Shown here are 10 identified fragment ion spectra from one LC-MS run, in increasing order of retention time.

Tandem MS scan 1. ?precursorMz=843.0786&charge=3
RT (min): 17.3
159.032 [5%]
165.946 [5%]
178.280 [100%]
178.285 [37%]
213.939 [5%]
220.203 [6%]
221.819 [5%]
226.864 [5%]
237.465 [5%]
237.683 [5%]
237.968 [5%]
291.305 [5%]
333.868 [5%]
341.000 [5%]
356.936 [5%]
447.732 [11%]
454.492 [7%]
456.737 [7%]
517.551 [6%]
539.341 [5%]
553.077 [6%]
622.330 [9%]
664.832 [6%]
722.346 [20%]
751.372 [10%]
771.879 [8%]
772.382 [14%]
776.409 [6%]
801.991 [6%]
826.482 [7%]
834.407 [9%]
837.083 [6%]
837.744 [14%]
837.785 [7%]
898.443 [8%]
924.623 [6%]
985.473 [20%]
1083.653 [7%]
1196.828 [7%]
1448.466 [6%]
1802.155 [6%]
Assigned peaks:
622.330 → y5
751.372 → y6
898.443 → y7
985.473 → y8
456.737 → b7++
664.832 → b11++
722.346 → b12++
771.879 → b13++
447.732 → b7-H2O++
772.382 → b13++ iso1
Peptide call: FREHLQTISSEDVSFEGNLYR (confidence 90%)
Share of listed intensity explained: 27%
Taxon: Bacillus subtilis
Observed mass: 2526.214 Da

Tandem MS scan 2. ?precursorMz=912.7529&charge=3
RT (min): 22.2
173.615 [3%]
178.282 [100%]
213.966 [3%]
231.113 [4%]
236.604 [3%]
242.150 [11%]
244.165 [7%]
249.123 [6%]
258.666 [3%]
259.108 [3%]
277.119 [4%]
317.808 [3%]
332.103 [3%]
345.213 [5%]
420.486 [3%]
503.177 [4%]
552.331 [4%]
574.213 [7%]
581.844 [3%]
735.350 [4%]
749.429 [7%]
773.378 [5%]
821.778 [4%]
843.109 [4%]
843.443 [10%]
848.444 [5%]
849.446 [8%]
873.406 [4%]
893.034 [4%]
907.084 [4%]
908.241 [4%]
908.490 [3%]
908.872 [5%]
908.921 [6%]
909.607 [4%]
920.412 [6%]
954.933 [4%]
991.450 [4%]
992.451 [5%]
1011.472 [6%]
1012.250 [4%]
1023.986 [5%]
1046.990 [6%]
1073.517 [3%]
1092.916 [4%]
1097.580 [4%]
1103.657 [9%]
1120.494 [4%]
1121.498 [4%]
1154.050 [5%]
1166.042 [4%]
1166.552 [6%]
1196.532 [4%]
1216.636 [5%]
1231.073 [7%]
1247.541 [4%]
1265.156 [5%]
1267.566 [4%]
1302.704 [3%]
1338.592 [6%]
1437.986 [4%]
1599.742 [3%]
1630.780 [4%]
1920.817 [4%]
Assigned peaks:
244.165 → y2
345.213 → y3
773.378 → y7
920.412 → y8
991.450 → y9
1120.494 → y10
1267.566 → y11
1166.042 → y21++
277.119 → b2
735.350 → b13++
873.406 → b15++
908.921 → b16++
1196.532 → b21++
1630.780 → y15-CH4SO
259.108 → b2-H2O
503.177 → b4-H2O
574.213 → b5-H2O
1338.592 → b12-H2O
1599.742 → b14-NH3
249.123 → a2
907.084 → prec-NH3+++
992.451 → y9 iso1
1121.498 → y10 iso1
1166.552 → y21++ iso1
Peptide call: EFEDAVTIHADQIFEAM(+15.99)QNGETPK (confidence 90%)
Share of listed intensity explained: 28%
Taxon: Bacillus subtilis
Observed mass: 2735.237 Da

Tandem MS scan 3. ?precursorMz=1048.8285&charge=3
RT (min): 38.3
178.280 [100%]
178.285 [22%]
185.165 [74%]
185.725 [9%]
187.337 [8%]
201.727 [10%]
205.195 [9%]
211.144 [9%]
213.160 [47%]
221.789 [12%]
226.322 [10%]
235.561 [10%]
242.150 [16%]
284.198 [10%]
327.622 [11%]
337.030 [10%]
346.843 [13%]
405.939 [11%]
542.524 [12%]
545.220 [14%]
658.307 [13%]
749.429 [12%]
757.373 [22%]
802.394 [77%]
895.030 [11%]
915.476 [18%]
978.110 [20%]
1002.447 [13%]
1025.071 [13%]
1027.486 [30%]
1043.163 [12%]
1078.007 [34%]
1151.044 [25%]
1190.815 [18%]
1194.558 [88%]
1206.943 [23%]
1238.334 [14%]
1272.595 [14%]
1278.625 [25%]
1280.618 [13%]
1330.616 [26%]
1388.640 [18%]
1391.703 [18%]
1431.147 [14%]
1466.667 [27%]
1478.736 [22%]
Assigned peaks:
802.394 → y7
915.476 → y8
1278.625 → y11
1391.703 → y12
1478.736 → y13
1151.044 → y21++
1194.558 → y22++
1272.595 → y24++
1431.147 → y27++
1466.667 → y28++
978.110 → y28+++
213.160 → b2
284.198 → b3
658.307 → b7
757.373 → b8
185.165 → a2
1043.163 → prec-NH3+++
211.144 → int. IP
Peptide call: IVASDDGVSFTGSDSDISIESFIPKEEGDK (confidence 90%)
Share of listed intensity explained: 52%
Taxon: Bacillus subtilis
Observed mass: 3143.464 Da

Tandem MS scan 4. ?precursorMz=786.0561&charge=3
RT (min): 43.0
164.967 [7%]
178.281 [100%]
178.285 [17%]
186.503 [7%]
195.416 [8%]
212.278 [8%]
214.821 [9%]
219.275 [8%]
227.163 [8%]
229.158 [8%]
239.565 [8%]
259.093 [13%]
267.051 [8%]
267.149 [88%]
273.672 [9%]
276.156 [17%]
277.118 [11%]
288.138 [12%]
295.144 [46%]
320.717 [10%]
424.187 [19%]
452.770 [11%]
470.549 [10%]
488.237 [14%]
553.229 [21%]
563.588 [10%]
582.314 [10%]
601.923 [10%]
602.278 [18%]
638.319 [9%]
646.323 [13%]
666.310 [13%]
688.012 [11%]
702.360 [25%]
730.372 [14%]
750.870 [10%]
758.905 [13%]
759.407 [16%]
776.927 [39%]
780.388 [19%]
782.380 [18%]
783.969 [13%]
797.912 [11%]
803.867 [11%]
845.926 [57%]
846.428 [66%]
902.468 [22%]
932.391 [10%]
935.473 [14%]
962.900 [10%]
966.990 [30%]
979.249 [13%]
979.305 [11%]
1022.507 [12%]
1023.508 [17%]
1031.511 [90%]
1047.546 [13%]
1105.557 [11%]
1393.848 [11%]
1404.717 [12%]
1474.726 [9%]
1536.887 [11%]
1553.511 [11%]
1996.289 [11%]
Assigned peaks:
276.156 → y2
488.237 → y4
602.278 → y5
730.372 → y6
1047.546 → y9
702.360 → y12++
758.905 → y13++
845.926 → y14++
902.468 → y15++
966.990 → y16++
1031.511 → y17++
688.012 → y17+++
295.144 → b2
424.187 → b3
553.229 → b4
666.310 → b5
1022.507 → y17-H2O++
267.149 → a2
638.319 → a5
259.093 → int. EE
277.118 → int. FE
288.138 → int. IC[+71.0371]
759.407 → y13++ iso1
846.428 → y14++ iso1
Peptide call: FFEEIC[+71.0371]LLDQAFVKNPDEK (confidence 90%)
Taxon: Bacillus subtilis
Observed mass: 2355.146 Da

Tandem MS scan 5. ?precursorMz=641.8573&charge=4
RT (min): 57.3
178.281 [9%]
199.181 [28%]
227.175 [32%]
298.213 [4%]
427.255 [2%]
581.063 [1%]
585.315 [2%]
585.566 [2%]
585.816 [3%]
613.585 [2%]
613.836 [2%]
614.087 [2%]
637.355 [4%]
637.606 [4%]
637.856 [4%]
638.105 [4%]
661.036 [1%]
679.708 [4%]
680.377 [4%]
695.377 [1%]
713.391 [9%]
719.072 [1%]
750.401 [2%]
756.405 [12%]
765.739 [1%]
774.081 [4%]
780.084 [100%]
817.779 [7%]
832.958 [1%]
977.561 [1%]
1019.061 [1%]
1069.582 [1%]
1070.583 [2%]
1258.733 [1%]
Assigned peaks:
832.958 → y14++
1019.061 → y18++
679.708 → y18+++
1069.582 → y19++
713.391 → y19+++
756.405 → y20+++
780.084 → y21+++
585.315 → y21++++
817.779 → y22+++
613.585 → y22++++
227.175 → b2
298.213 → b3
427.255 → b4
750.401 → b14-H2O++
199.181 → a2
637.355 → prec-H2O++++
637.606 → prec-NH3++++
585.566 → y21++++ iso1
585.816 → y21++++ iso2
613.836 → y22++++ iso1
614.087 → y22++++ iso2
637.856 → prec-NH3++++ iso1
638.105 → prec-NH3++++ iso2
Peptide call: LLAETGTTLHMVLHAVFHVFLSK (confidence 90%)
Share of listed intensity explained: 90%
Taxon: Bacillus subtilis
Observed mass: 2563.400 Da

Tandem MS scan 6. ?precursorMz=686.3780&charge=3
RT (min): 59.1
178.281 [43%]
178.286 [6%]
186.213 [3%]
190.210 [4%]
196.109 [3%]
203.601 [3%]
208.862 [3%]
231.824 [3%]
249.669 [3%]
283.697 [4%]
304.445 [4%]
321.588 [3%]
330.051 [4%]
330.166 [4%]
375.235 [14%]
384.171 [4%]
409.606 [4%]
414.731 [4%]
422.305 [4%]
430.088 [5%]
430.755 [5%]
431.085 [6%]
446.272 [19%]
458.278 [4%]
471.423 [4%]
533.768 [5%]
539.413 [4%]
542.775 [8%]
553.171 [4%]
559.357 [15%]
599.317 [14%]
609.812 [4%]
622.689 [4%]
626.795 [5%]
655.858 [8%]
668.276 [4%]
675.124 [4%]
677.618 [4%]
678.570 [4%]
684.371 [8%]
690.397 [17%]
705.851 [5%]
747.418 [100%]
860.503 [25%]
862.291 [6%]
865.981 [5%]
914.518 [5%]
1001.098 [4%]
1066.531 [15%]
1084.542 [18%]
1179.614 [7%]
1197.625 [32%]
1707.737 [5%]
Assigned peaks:
375.235 → y3
446.272 → y4
559.357 → y5
690.397 → y6
747.418 → y7
860.503 → y8
430.755 → y8++
330.166 → b3
1084.542 → b11
542.775 → b11++
1197.625 → b12
599.317 → b12++
655.858 → b13++
684.371 → b14++
1066.531 → b11-H2O
533.768 → b11-H2O++
1179.614 → b12-H2O
Peptide call: ETVFVGHSVGALIGMLASIR (confidence 90%)
Share of listed intensity explained: 63%
Taxon: Bacillus subtilis
Observed mass: 2056.112 Da

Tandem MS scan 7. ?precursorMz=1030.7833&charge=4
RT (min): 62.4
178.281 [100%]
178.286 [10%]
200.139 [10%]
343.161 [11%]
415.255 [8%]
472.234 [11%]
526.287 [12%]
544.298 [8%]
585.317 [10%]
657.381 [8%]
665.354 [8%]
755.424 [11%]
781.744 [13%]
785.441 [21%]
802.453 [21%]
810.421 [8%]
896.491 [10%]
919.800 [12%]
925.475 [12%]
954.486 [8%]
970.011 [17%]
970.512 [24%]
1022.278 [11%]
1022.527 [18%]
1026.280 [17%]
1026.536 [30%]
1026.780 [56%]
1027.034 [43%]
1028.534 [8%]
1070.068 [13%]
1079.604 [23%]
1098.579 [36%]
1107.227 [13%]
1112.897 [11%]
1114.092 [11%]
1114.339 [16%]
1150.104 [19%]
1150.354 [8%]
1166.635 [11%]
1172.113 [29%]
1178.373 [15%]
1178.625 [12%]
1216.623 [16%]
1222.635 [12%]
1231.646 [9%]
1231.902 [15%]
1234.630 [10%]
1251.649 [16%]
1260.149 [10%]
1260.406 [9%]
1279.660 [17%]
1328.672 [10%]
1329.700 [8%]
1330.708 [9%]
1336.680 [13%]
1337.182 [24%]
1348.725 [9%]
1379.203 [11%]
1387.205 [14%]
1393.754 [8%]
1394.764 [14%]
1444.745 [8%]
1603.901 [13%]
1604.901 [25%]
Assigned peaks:
472.234 → y4
585.317 → y5
755.424 → y7
1079.604 → y10
1166.635 → y11
1393.754 → y13
1603.901 → y15
802.453 → y15++
896.491 → y17++
970.011 → y18++
1070.068 → y20++
1098.579 → y21++
1172.113 → y22++
781.744 → y22+++
1222.635 → y23++
1279.660 → y25++
1336.680 → y26++
1387.205 → y27++
415.255 → b4
544.298 → b5
657.381 → b6
785.441 → b7
1234.630 → b12
526.287 → b5-H2O
1216.623 → b12-H2O
1329.700 → b13-H2O
1026.280 → prec-H2O++++
970.512 → y18++ iso1
1026.536 → prec-H2O++++ iso1
1026.780 → prec-H2O++++ iso2
1027.034 → prec-H2O++++ iso3
1330.708 → b13-H2O iso1
1337.182 → y26++ iso1
1604.901 → y15 iso1
Peptide call: LTLSELQGGSFTITNGGTFGSLM(+15.99)STPILNSPQVGILGMHK (confidence 99%)
Share of listed intensity explained: 58%
Taxon: Bacillus subtilis
Observed mass: 4119.104 Da

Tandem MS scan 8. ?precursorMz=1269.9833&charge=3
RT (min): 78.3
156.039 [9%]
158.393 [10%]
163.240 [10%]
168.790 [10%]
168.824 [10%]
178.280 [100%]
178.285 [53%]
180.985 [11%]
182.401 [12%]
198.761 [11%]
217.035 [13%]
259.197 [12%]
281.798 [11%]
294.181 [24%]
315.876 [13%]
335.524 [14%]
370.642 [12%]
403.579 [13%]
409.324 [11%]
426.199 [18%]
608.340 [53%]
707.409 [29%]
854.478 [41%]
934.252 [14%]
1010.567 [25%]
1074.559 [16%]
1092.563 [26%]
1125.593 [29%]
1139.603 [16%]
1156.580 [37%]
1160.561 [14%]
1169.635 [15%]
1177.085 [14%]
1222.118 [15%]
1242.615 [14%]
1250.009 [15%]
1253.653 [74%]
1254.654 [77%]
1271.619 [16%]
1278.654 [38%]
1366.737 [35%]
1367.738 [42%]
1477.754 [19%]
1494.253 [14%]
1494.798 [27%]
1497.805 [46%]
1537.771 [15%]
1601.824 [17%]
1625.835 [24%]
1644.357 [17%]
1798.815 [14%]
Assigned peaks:
294.181 → y2
608.340 → y6
707.409 → y7
854.478 → y8
1010.567 → y10
1125.593 → y11
1253.653 → y13
1366.737 → y14
1494.798 → y15
1625.835 → y16
1169.635 → b12
1497.805 → b16
1477.754 → b31++
426.199 → int. PADAA
1254.654 → y13 iso1
1367.738 → y14 iso1
Peptide call: DGKLPVVNFAAGGVATPADAALM(+15.99)MQLGADGVFVGSGIFK (confidence 85%); alternatively DGKLPVVNFAAGGVATPADAALMM(+15.99)QLGADGVFVGSGIFK (confidence 5%)
The doubt is over which residue is modified.
Share of listed intensity explained: 47%
Taxon: Bacillus subtilis
Observed mass: 3806.928 Da

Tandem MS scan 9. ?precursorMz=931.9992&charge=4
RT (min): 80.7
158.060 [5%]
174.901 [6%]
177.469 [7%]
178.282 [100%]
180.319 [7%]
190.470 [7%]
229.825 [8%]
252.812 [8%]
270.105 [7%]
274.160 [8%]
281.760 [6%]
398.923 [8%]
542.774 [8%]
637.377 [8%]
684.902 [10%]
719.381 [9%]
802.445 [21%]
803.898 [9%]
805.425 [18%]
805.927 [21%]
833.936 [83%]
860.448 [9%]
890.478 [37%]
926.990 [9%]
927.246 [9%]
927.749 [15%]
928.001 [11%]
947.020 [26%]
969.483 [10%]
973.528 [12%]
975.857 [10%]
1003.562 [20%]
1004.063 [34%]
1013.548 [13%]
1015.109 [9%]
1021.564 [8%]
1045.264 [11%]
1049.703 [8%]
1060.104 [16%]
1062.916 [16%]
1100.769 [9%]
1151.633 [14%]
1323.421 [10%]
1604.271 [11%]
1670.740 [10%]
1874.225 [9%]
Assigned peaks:
1151.633 → y10
719.381 → y13++
805.425 → y15++
833.936 → y16++
890.478 → y17++
947.020 → y18++
1003.562 → y19++
1060.104 → y20++
802.445 → b7
803.898 → b14++
860.448 → b15++
973.528 → b17++
1021.564 → b18-NH3++
927.749 → prec-NH3++++
805.927 → y15++ iso1
928.001 → prec-NH3++++ iso1
1004.063 → y19++ iso1
Peptide call: GKQDFLLPYLENGMIILIGATTANPYHAINPAIR (confidence 90%)
Share of listed intensity explained: 51%
Taxon: Bacillus subtilis
Observed mass: 3723.968 Da

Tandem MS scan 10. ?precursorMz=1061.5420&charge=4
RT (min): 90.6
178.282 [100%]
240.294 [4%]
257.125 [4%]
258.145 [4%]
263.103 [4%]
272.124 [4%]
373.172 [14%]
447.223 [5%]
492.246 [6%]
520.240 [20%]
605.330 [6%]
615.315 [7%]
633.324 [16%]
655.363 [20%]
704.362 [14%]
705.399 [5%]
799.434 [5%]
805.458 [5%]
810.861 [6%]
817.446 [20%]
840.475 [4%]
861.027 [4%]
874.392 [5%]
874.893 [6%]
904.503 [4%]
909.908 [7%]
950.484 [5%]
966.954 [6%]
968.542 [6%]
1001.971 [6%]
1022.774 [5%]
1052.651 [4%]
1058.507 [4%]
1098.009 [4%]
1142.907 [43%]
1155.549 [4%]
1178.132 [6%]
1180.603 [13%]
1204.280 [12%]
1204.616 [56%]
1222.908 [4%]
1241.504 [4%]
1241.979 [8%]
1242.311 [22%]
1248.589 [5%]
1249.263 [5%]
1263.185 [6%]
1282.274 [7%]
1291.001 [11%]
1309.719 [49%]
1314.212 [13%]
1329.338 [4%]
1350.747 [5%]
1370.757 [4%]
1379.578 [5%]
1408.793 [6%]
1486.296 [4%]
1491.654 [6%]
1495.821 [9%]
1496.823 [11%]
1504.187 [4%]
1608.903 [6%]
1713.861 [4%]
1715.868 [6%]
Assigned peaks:
968.542 → y8
1309.719 → y11
655.363 → y11++
1408.793 → y12
1495.821 → y13
1608.903 → y14
840.475 → y15++
904.503 → y16++
1713.861 → y29++
1142.907 → y29+++
1180.603 → y30+++
1204.280 → y31+++
1241.979 → y32+++
1291.001 → y33+++
1329.338 → y34+++
258.145 → b3
373.172 → b4
520.240 → b5
633.324 → b6
704.362 → b7
817.446 → b8
1098.009 → b19++
615.315 → b6-H2O
799.434 → b8-H2O
492.246 → a5
605.330 → a6
257.125 → int. QQ
263.103 → int. DF
272.124 → int. GVD
447.223 → int. DFIA
1242.311 → y32+++ iso1
1496.823 → y13 iso1
Peptide call: TGVDFIALPC[+71.0371]NTAHVYYEEIQQALSVPMLHIVEETIK (confidence 90%)
Taxon: Bacillus subtilis
Observed mass: 4242.139 Da

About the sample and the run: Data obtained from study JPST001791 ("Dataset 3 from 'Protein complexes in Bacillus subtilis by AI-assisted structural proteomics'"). Origin (species): Bacillus subtilis subsp. subtilis str. 168. Sample details: strain: 168; material: cells, soluble proteome; treatment: in-cell crosslinking with DSSO; extract: crosslinked peptides enriched by cation exchange and size exclusion chromatography. Enzyme: trypsin. The data come from Orbitrap Fusion Lumos.